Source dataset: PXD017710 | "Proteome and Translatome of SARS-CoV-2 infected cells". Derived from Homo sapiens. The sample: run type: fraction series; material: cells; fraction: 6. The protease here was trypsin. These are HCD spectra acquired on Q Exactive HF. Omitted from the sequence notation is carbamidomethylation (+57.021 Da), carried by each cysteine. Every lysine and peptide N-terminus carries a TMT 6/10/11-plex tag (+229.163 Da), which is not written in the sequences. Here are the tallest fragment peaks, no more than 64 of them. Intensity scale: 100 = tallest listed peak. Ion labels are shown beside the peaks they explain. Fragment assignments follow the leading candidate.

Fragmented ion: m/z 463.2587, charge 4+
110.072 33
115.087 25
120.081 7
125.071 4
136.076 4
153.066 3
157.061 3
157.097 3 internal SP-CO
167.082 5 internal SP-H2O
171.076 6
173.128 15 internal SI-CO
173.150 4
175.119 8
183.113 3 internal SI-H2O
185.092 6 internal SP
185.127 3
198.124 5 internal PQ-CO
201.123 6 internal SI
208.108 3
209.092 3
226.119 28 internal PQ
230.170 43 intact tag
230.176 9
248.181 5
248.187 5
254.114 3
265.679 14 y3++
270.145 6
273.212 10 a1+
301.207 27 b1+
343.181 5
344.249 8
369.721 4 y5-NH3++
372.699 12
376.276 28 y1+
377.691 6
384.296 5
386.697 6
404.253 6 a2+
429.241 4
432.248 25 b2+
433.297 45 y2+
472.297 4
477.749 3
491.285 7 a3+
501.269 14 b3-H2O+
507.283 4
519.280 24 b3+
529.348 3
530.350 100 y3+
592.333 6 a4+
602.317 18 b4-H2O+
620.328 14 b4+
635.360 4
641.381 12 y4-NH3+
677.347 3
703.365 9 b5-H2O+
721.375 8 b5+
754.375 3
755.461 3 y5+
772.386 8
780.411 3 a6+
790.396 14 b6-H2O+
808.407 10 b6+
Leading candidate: AMSTTSISSPQPGK [confident]
Modifications: only the fixed ones | Formula: C73[13C]8H138N18[15N]2O26S | Monoisotopic mass: 1849.0021 Da | Error: +1.9 ppm | Share of listed intensity explained: 71% | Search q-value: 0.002 | Taxon: Homo sapiens | Order taken from the database: I7-S9, P10-Q11